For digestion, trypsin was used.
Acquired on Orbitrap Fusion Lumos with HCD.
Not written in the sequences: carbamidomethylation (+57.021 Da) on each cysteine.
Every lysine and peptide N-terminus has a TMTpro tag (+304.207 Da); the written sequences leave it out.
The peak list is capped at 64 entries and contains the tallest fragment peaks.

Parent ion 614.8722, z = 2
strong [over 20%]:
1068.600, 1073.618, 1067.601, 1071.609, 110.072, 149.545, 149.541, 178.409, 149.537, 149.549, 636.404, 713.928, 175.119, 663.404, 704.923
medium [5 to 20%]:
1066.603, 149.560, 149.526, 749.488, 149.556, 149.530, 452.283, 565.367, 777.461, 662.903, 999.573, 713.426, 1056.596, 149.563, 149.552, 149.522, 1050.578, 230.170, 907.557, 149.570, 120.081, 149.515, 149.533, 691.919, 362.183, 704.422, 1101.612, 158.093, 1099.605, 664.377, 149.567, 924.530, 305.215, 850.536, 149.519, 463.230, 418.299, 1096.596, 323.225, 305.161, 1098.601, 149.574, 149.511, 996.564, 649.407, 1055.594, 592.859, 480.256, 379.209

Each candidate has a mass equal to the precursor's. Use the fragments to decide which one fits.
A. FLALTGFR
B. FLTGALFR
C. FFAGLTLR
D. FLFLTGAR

Candidate A, FLALTGFR. Number of matched b and y ions: 11 for A, 6 for B, 3 for C and 5 for D.

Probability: 0.99
Interpreted peaks: imm F (120.081), y1-17 (158.093), y1 (175.119), y2-17 (305.161), intact tag (305.215), y3-17 (362.183), y3 (379.209), b1 (452.283), y4-17 (463.230), y4 (480.256), b2 (565.367), b3 (636.404), y6 (664.377), b4 (749.488), y7 (777.461), b5 (850.536), b6 (907.557)